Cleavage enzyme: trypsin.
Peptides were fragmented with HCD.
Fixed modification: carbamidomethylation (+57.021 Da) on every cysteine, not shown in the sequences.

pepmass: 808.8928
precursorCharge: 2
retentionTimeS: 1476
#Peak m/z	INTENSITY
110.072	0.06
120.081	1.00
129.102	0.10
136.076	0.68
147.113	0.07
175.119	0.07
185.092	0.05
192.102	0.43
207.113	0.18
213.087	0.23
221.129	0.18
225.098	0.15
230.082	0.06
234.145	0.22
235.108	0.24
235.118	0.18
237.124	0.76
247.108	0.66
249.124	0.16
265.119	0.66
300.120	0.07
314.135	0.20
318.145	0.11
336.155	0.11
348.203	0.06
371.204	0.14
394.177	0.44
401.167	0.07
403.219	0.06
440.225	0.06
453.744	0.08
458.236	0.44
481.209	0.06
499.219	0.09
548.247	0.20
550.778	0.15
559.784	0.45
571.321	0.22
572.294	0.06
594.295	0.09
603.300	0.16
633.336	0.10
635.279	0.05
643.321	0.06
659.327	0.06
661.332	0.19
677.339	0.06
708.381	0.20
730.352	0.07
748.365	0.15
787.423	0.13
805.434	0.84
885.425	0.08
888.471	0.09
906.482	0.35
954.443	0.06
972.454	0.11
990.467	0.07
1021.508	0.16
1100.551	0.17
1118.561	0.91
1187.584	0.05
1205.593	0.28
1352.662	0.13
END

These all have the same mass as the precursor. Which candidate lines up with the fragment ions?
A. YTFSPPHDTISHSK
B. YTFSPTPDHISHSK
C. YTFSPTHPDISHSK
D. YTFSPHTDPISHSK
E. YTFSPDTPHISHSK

YTFSPDTPHISHSK, choice E. Number of matched b and y ions: 13 for A, 14 for B, 13 for C, 13 for D and 18 for E.

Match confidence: confident
Ion assignments: y1 (147.113) | y2 (234.145) | y3 (371.204) | y4 (458.236) | y5 (571.321) | y6 (708.381) | y7 (805.434) | y7(2+) (403.219) | y8 (906.482) | y8(2+) (453.744) | y9 (1021.508) | y10 (1118.561) | y10(2+) (559.784) | y11 (1205.593) | y11(2+) (603.300) | y12 (1352.662) | b2 (265.119) | b4 (499.219) | y1-H2O (129.102) | y4-H2O (440.225) | y7-H2O (787.423) | y8-H2O (888.471) | y10-H2O (1100.551) | y10-H2O(2+) (550.778) | y11-H2O (1187.584) | y11-H2O(2+) (594.295) | b2-H2O (247.108) | b3-H2O (394.177) | b4-H2O (481.209) | a2 (237.124) | internal SP (185.092) | internal FS-CO (207.113) | internal PD (213.087) | internal TF-CO (221.129) | internal SH (225.098) | internal FS (235.108) | internal PH (235.118) | internal TF (249.124) | internal SPD (300.120) | internal PDT (314.135) | internal TFS-H2O (318.145) | internal TFS (336.155) | internal PHI (348.203) | internal SPDT (401.167) | internal PDTPH (548.247) | internal PHISH (572.294) | internal PHISHS (659.327) | internal PDTPHI (661.332) | H immonium (110.072) | F immonium (120.081) | Y immonium (136.076)